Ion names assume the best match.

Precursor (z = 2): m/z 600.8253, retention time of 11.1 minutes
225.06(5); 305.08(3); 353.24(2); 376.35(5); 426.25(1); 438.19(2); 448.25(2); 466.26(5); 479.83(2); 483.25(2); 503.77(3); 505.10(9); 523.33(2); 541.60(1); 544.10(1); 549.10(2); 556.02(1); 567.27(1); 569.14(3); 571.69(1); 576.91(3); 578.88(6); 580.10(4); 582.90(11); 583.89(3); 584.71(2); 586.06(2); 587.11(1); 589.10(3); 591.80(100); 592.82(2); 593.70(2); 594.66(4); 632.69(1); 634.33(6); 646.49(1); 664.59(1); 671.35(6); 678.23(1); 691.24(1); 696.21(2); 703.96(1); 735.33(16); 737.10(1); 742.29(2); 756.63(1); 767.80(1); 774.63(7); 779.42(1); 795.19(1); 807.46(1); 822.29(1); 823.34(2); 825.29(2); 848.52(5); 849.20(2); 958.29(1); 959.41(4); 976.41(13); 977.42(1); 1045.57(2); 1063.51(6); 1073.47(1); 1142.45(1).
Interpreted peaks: {"y1 +K[+229.1629]": 376.35, "y2 +E": 505.10, "y3 +E": 634.33, "y4 +T": 735.33, "y5 +L": 848.52, "y6 +Q": 976.41, "y7 +S": 1063.51, "b2 +HS": 225.06, "b4 +QL": 466.26, "b6 +TE": 696.21, "b7 +E": 825.29, "y6-NH3": 959.41, "b5-H2O": 549.10, "a4": 438.19, "prec-H2O(2+)": 591.80, "y6 M+1": 977.42}
Match: HSQLTEEK[+229.1629]
Estimated confidence: 0.99
Elemental formula: C48[13C]4H86N13[15N]O18
Theoretical neutral mass: 1199.6349 Da
Share of listed intensity explained: 64%
Cleavages seen: 7 of 7
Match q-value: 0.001
Protein match: Myosin-11 (MYH11, P35749)
Species: Homo sapiens
Neutral mass: 1199.636 Da
Residues whose order the peaks leave open: none

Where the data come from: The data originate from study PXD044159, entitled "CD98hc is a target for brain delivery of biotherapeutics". Source organism: Homo sapiens. Digestion enzyme: trypsin. Fragmentation: CID; instrument: Orbitrap Fusion. Fragment m/z values are accurate only to about 0.5.